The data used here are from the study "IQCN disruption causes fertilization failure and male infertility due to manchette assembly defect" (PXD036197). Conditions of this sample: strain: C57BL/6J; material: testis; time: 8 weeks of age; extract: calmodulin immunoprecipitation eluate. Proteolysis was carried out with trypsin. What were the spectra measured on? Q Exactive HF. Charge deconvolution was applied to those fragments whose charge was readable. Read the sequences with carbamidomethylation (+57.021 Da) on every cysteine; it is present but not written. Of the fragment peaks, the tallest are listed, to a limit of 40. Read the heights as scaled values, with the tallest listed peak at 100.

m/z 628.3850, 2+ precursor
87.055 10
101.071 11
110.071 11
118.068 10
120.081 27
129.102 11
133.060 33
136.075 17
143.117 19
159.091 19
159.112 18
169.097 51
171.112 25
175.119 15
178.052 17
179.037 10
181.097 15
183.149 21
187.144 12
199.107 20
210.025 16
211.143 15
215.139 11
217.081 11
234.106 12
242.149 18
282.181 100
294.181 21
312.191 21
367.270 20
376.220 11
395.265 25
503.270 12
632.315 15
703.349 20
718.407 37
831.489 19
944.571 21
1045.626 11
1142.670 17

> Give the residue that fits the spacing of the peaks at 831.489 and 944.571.
A difference of 113.082 is observed; it matches leucine or isoleucine (L/I), residue mass 113.084.

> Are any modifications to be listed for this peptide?
No, there is none to report.

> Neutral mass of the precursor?
Taking the proton mass 1.00728 off the m/z and then multiplying by 2 gives 1254.755 Da.

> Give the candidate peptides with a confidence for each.
* IPTLITQLTQK, 99%

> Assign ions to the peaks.
- Q immonium, 101.071
- y1-H2O+, 129.102
- a2+, 183.149
- b2+, 211.143
- b3-H2O+, 294.181
- b3+, 312.191
- y3+, 376.220
- y6+, 718.407
- y7+, 831.489
- y8+, 944.571
- y9+, 1045.626
- y10+, 1142.670

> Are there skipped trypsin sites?
The peptide contains none.

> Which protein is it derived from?
Exportin-2 (Cse1l, Q9ERK4), residues 591 to 601.